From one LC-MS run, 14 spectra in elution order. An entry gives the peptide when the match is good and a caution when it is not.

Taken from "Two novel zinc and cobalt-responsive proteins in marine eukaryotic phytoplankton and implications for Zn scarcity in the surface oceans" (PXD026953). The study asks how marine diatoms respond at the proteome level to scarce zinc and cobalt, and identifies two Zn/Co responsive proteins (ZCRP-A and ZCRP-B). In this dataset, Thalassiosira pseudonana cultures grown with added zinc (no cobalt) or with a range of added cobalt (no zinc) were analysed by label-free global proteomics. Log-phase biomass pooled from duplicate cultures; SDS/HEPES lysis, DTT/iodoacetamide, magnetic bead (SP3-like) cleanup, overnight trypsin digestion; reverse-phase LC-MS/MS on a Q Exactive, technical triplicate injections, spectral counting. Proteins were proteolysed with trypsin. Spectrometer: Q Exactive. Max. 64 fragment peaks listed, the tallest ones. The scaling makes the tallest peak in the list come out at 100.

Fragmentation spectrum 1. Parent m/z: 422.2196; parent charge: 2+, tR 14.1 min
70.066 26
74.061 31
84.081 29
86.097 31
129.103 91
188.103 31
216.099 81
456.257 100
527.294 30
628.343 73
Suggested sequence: NTTAPPSR (prob. 90%)
Calculated mass: 842.4246 Da
Ions assigned: 456.257: y4, 527.294: y5 +A, 628.343: y6 +T, 216.099: b2 +NT, 188.103: a2, 70.066: imm(P), 74.061: imm(T)

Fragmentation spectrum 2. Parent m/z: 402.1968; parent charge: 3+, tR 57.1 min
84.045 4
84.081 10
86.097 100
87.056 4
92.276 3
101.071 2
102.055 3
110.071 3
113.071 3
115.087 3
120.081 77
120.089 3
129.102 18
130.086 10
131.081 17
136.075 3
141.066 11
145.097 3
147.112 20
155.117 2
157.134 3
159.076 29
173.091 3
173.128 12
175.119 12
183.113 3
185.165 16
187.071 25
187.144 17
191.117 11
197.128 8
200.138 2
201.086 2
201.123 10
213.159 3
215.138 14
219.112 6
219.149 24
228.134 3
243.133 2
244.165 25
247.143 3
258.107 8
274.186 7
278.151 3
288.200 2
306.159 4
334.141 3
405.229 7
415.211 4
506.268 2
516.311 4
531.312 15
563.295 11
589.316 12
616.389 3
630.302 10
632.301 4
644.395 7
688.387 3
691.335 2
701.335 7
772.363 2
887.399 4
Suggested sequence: VFADAASQHMK (prob. 99%)
Calculated mass: 1203.5706 Da
Ions assigned: 147.112: y1 +K, 278.151: y2 +M, 415.211: y3 +H, 630.302: y5 +SQ, 701.335: y6 +A, 772.363: y7 +A, 887.399: y8 +D, 247.143: b2 +VF, 129.102: y1-H2O, 130.086: y1-NH3, 219.149: a2, 258.107: int. ADA, 84.045: imm(Q-NH3), 84.081: imm(K-NH3), 101.071: imm(Q), 110.071: imm(H), 120.081: imm(F)

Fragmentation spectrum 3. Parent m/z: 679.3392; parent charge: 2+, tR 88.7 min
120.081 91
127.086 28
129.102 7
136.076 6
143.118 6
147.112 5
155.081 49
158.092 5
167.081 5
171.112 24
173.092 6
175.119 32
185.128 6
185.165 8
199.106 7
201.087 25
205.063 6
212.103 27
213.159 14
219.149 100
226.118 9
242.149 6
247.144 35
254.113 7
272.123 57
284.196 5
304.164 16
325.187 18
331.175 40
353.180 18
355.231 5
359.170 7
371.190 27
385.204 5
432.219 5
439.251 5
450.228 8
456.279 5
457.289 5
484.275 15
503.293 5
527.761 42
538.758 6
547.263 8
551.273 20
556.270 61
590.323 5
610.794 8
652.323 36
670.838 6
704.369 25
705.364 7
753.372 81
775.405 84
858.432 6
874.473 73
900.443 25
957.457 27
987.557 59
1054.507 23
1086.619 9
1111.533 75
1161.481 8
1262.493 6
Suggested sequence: FVGPGFTTTSTSR (prob. 99%)
Calculated mass: 1356.6674 Da
Ions assigned: 175.119: y1 +R, 450.228: y4 +STS, 551.273: y5 +T, 652.323: y6 +T, 753.372: y7 +T, 900.443: y8 +F, 957.457: y9 +G, 1054.507: y10 +P, 527.761: y10^2+, 1111.533: y11 +G, 556.270: y11^2+, 247.144: b2 +FV, 304.164: b3 +G, 158.092: y1-NH3, 432.219: y4-H2O, 547.263: y11-H2O^2+, 219.149: a2, 127.086: int. GP-CO, 155.081: int. GP, 212.103: int. GPG, 359.170: int. GPGF, 120.081: imm(F)

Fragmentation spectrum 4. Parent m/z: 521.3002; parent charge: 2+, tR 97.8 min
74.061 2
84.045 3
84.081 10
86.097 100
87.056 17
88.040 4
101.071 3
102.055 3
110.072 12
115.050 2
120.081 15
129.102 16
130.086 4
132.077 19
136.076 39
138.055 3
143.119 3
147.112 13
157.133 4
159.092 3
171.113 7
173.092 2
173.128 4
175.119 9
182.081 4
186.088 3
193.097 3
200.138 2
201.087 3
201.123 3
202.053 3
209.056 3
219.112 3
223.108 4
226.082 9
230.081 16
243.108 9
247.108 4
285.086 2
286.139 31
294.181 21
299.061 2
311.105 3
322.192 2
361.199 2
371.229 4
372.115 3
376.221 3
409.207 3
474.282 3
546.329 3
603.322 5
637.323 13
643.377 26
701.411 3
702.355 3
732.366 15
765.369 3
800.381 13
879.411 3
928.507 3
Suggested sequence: LGDLPGLTQK (prob. 99%)
Calculated mass: 1040.5866 Da
Ions assigned: 147.112: y1 +K, 376.221: y3 +TQ, 546.329: y5 +GL, 643.377: y6 +P, 322.192: y6^2+, 928.507: y9 +GDL, 171.113: b2 +LG, 286.139: b3 +D, 129.102: y1-H2O, 130.086: y1-NH3, 143.119: a2, 74.061: imm(T), 84.045: imm(Q-NH3), 84.081: imm(K-NH3), 86.097: imm(L/I), 88.040: imm(D), 101.071: imm(Q)

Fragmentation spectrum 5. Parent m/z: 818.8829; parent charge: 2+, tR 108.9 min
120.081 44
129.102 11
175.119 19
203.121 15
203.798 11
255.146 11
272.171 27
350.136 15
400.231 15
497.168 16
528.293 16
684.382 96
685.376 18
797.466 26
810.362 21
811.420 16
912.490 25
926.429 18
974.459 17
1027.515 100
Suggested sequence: FSDM[Oxidation]IDDIGVQQPR (prob. 99%)
Calculated mass: 1635.7563 Da
Ions assigned: 175.119: y1 +R, 272.171: y2 +P, 400.231: y3 +Q, 528.293: y4 +Q, 684.382: y6 +GV, 797.466: y7 +I, 912.490: y8 +D, 1027.515: y9 +D, 350.136: b3 +FSD, 497.168: b4 +M[Oxidation], 255.146: y2-NH3, 810.362: precursor-NH3^2+, 120.081: imm(F)

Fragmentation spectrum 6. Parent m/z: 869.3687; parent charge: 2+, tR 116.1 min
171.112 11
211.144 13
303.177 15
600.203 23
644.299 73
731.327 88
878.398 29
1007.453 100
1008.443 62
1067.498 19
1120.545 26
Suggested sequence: GLGC[Carbamidomethyl]DDIEFSPEDAGR (prob. 90%)
Calculated mass: 1736.7312 Da
Ions assigned: 303.177: y3 +AGR, 644.299: y6 +PED, 731.327: y7 +S, 878.398: y8 +F, 1007.453: y9 +E, 1120.545: y10 +I, 171.112: b2 +GL, 600.203: b6-H2O

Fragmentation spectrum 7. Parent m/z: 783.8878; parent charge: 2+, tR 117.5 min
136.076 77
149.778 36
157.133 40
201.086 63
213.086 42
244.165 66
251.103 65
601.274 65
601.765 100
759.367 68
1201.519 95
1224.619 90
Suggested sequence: EAAATSLAEFTEQAK (prob. 60%)
Ions assigned: 1224.619: y11, 201.086: b2 +EA

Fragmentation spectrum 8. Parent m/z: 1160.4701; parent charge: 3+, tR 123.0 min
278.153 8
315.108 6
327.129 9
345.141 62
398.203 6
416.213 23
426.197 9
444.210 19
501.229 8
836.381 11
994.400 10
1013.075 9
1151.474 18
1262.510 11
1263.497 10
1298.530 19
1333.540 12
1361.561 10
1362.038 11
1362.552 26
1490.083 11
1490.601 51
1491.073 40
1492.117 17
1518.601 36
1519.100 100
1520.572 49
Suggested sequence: SAADVGPC[Carbamidomethyl]GAAATVQC[Carbamidomethyl]STDC[Carbamidomethyl]GYEAEDDAEKDMK (prob. 60%)
Ions assigned: 278.153: y2 +MK, 836.381: y7, 1151.474: y10 +AED, 1361.561: y25^2+, 1490.083: y27^2+ +PC[Carbamidomethyl], 1518.601: y28^2+ +G, 345.141: b4, 444.210: b5 +V, 501.229: b6 +G, 1262.510: y11-H2O, 1263.497: y11-NH3, 327.129: b4-H2O, 426.197: b5-H2O, 416.213: a5, 1519.100: y28^2+ M+1

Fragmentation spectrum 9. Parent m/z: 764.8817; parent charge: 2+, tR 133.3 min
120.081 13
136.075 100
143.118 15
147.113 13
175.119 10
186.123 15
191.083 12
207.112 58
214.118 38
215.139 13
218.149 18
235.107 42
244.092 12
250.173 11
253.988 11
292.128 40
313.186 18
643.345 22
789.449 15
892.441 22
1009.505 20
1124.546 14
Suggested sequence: YAGLDGYTIEEVAK (prob. 99%)
Calculated mass: 1527.7457 Da
Ions assigned: 147.113: y1 +K, 218.149: y2 +A, 1009.505: y9, 1124.546: y10 +D, 235.107: b2 +YA, 292.128: b3 +G, 207.112: a2, 215.139: int. TI, 136.075: imm(Y)

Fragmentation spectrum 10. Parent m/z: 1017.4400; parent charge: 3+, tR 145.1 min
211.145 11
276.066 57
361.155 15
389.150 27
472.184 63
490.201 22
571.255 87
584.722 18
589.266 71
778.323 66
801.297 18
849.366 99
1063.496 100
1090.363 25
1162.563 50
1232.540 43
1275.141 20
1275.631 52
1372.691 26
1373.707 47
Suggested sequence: C[Carbamidomethyl]DITVPDDTEQDEC[Carbamidomethyl]PIVTIATC[Carbamidomethyl]GNGNR (prob. 90%)
Calculated mass: 3049.3063 Da
Ions assigned: 778.323: y7, 849.366: y8 +A, 1063.496: y10 +TI, 1162.563: y11 +V, 1372.691: y13 +PI, 276.066: b2 +C[Carbamidomethyl]D, 389.150: b3 +I, 490.201: b4 +T, 589.266: b5 +V, 472.184: b4-H2O, 571.255: b5-H2O, 361.155: a3, 211.145: int. PI

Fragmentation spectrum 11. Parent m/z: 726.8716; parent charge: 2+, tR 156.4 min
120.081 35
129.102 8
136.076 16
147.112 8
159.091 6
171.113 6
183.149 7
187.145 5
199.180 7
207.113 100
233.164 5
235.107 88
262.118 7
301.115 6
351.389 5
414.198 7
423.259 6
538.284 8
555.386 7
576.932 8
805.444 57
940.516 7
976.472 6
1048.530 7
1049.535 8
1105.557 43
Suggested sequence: SFLGGADPAVDYLK (prob. 99%)
Calculated mass: 1451.7296 Da
Ions assigned: 147.112: y1 +K, 423.259: y3 +YL, 538.284: y4 +D, 805.444: y7 +PAV, 1048.530: y10 +GAD, 1105.557: y11 +G, 235.107: b2 +SF, 129.102: y1-H2O, 207.113: a2, 171.113: int. LG, 301.115: int. GGAD, 120.081: imm(F), 136.076: imm(Y), 1049.535: y10 M+1

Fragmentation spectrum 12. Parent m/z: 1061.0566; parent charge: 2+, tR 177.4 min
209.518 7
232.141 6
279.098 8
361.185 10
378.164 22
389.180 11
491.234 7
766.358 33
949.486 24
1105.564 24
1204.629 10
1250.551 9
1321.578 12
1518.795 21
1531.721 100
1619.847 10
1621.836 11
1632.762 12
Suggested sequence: SPGFITSNLVGVSDDGTTLIK (prob. 90%)
Calculated mass: 2120.1001 Da
Ions assigned: 949.486: y9, 1105.564: y11 +GV, 1204.629: y12 +V, 1518.795: y15 +SNL, 1619.847: y16 +T, 389.180: b4, 361.185: a4

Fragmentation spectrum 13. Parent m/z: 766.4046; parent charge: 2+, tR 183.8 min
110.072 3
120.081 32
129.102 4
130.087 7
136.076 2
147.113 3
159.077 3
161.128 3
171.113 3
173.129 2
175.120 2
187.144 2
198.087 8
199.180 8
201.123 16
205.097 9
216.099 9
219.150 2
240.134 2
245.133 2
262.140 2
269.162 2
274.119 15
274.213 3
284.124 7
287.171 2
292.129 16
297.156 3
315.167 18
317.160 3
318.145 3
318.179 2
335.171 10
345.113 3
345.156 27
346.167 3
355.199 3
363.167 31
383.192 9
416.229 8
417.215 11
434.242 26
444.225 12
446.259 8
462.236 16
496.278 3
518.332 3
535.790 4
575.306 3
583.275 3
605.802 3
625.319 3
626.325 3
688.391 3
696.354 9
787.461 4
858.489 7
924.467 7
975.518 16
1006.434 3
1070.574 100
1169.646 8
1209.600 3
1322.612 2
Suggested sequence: FGSAVPDAVIEALDK (prob. 99%)
Calculated mass: 1530.7930 Da
Ions assigned: 147.113: y1 +K, 262.140: y2 +D, 446.259: y4 +AL, 575.306: y5 +E, 688.391: y6 +I, 787.461: y7 +V, 858.489: y8 +A, 1070.574: y10 +PD, 535.790: y10^2+, 1169.646: y11 +V, 205.097: b2 +FG, 292.129: b3 +S, 363.167: b4 +A, 462.236: b5 +V, 129.102: y1-H2O, 130.087: y1-NH3, 274.119: b3-H2O, 345.156: b4-H2O, 444.225: b5-H2O, 335.171: a4, 434.242: a5, 159.077: int. SA, 171.113: int. AV, 198.087: int. GSA-H2O, 216.099: int. GSA, 284.124: int. PDA, 315.167: int. GSAV, 355.199: int. SAVP, 383.192: int. AVPD, 496.278: int. PDAVI, 625.319: int. PDAVIE, 120.081: imm(F)

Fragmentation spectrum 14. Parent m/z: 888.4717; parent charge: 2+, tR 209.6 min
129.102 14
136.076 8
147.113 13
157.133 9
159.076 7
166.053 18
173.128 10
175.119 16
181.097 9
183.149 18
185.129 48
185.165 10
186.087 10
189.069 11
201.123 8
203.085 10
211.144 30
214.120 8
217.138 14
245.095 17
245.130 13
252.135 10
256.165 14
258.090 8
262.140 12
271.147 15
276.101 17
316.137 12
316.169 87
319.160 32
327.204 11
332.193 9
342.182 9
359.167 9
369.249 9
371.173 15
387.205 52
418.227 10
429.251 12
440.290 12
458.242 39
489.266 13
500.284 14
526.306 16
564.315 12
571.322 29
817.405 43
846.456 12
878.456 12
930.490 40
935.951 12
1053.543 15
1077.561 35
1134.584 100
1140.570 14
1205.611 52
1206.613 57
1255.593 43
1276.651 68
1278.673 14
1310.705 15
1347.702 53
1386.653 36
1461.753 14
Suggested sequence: LAMLAAAGFLAQEAVDGK (prob. 98%)
Calculated mass: 1774.9288 Da
Ions assigned: 147.113: y1 +K, 319.160: y3 +DG, 418.227: y4 +V, 489.266: y5 +A, 817.405: y8 +AQE, 930.490: y9 +L, 1077.561: y10 +F, 1134.584: y11 +G, 1205.611: y12 +A, 1276.651: y13 +A, 1347.702: y14 +A, 185.129: b2 +LA, 316.169: b3 +M, 429.251: b4 +L, 500.284: b5 +A, 571.322: b6 +A, 846.456: b9 +AGF, 129.102: y1-H2O, 157.133: a2, 203.085: int. AM, 214.120: int. AAA, 217.138: int. ML-CO, 245.130: int. ML, 256.165: int. LAA, 327.204: int. LAAA, 387.205: int. AMLA, 1206.613: y12 M+1